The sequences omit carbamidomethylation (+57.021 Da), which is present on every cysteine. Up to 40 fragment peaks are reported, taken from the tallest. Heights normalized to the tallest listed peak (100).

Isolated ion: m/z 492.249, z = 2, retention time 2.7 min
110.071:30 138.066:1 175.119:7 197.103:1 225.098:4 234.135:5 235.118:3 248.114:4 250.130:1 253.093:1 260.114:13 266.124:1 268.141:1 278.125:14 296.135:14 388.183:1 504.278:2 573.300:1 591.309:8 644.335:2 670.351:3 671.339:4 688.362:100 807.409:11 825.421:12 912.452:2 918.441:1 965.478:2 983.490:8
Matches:
* ASHPSVTER (99%)
Mods: none | Chemical formula: C40H66N14O15 | Calculated monoisotopic mass: 982.4832 Da | Explained intensity: 88% | Bond coverage: 6 of 8 | Residues the ladder does not order: V6-E8
Fragment matches: immonium H 110.07, y1 175.12, SH-CO internal 197.10, SH internal 225.10, HP internal 235.12, a3 268.14, b3-H2O 278.13, b3 296.14, y3-NH3 388.18, y4 504.28, y5-H2O 573.30, y5 591.31, y6-H2O 670.35, y6-NH3 671.34, y6 688.36, y7-H2O 807.41, y7 825.42, y8 912.45, prec 983.49

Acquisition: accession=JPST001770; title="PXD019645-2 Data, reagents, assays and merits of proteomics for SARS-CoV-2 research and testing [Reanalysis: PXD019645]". enzyme=trypsin. The mass spectrometer was Orbitrap Fusion Lumos.